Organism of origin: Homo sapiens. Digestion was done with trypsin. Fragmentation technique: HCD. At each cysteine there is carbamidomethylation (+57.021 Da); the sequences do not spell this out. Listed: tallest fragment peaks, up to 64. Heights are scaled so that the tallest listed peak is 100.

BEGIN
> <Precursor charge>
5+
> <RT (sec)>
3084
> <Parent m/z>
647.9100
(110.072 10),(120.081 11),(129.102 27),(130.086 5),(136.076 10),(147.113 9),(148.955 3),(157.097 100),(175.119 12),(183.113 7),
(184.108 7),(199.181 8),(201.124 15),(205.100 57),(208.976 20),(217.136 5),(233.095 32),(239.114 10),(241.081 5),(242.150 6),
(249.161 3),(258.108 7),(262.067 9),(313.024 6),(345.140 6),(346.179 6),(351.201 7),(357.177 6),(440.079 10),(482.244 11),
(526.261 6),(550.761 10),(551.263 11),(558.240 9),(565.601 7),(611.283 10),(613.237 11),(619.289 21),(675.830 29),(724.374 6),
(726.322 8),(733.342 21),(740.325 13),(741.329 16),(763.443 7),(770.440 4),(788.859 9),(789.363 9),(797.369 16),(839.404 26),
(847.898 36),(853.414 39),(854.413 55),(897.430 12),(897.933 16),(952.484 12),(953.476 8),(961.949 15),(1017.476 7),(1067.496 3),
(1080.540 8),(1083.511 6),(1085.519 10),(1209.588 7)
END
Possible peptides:
#1 TMLITHMQ(deam)DLQEVTQDLHYENFRSER, probability 35%
#2 TMLITHMQDLQ(deam)EVTQDLHYENFRSER, probability 35%
#3 TMLITHMQDLQEVTQDLHYENFRSER with an M+1 precursor, probability 20%
Neutral mass: 3234.514 Da
Peak identities (best match):
  110.072 imm. H
  120.081 imm. F
  136.076 imm. Y
  175.119 y1
  205.100 a2
  233.095 b2
  345.140 internal TQD
  346.179 b3
  357.177 internal DLQ
  550.761 y8^2
  551.263 y8^2 iso1
  565.601 y13^3
  619.289 y9^2
  675.830 y10^2
  733.342 y11^2
  788.859 y12-17^2
  789.363 y12-17^2 iso1
  797.369 y12^2
  847.898 y13^2
  897.430 y14^2
  897.933 y14^2 iso1
  961.949 y15^2
  1017.476 y16-17^2